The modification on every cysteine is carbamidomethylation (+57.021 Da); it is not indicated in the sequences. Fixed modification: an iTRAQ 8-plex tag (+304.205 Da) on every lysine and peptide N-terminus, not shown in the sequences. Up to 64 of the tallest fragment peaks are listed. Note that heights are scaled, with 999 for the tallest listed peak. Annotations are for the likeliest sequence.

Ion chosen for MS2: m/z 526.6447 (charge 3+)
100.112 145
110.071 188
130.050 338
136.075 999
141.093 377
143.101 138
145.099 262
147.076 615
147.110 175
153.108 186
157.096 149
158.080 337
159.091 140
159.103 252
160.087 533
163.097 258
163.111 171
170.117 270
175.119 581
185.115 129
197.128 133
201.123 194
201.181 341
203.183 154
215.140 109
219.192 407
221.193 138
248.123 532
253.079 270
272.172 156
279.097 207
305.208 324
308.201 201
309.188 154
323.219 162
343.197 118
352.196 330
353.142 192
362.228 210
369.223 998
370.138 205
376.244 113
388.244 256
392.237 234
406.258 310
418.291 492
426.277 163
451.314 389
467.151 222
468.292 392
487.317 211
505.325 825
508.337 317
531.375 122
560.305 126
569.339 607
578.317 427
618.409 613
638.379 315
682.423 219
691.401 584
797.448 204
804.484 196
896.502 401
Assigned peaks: 136.075 -> imm Y, 175.119 -> y1, 185.115 -> y3^2, 272.172 -> y2, 352.196 -> y3-17, 369.223 -> y3, 406.258 -> b1, 468.292 -> y4, 487.317 -> b2-18, 505.325 -> b2, 569.339 -> y5, 578.317 -> y10-17^2, 618.409 -> b3, 682.423 -> y6, 797.448 -> y7, 896.502 -> b5
Top candidate: TVIYDLTVPPR
Confidence: secure, 99%
Chemical formula: C66[13C]7H120N17[15N]O20; Explained intensity: 38%; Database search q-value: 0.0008; Observed mass: 1576.912 Da; Order not fixed by the main ion series: none

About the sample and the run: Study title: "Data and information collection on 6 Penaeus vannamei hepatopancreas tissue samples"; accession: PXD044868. Sample: Penaeus vannamei. Digested with trypsin. Analysis was carried out on Q Exactive HF.